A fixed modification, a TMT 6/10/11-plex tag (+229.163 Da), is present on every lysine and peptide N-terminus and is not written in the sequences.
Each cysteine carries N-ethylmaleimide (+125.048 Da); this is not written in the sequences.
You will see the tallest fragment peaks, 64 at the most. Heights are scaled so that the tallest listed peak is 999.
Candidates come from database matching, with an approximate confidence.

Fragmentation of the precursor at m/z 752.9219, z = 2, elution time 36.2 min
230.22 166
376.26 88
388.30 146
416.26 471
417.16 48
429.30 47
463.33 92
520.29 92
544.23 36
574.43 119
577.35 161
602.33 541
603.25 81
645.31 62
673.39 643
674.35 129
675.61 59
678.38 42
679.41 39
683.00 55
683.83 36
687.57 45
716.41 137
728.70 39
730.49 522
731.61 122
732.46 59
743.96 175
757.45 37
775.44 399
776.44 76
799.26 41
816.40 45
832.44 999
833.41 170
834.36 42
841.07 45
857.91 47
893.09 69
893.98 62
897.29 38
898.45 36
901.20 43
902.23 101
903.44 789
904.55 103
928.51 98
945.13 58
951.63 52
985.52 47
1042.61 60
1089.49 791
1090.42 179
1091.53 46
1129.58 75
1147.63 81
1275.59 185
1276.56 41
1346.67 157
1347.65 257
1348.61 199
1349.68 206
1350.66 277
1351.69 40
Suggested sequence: WWAGPTGGSK
Estimated probability: 99%
Modifications: only the fixed ones
Error: +3.5 ppm
Backbone bonds with an ion: 9 of 9
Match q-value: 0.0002
From protein: Kelch domain-containing protein 7A (Klhdc7a, A2APT9)
Residues: 653-662
Measured neutral mass: 1503.829 Da
Residues the ladder does not order: none
Assigned peaks: 376.26 = y1+; 388.30 = a1+; 416.26 = b1+; 417.16 = b1+ isotope; 463.33 = y2+; 520.29 = y3+; 574.43 = a2+; 577.35 = y4+; 602.33 = b2+; 603.25 = b2+ isotope; 645.31 = a3+; 673.39 = b3+; 674.35 = b3+ isotope; 678.38 = y5+; 730.49 = b4+; 731.61 = b4+ isotope; 743.96 = precursor-H2O++; 757.45 = y6-H2O+; 775.44 = y6+; 776.44 = y6+ isotope; 832.44 = y7+; 833.41 = y7+ isotope; 903.44 = y8+; 904.55 = y8+ isotope; 928.51 = b6+; 985.52 = b7+; 1042.61 = b8+; 1089.49 = y9+; 1090.42 = y9+ isotope; 1129.58 = b9+

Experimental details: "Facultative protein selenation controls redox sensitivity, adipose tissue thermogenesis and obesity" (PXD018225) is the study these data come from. Sampled organism(s): Mus musculus. Protease: trypsin. Fragmentation: CID; instrument: LTQ Orbitrap Velos. Fragments were measured at unit resolution, so match them within 0.5 m/z.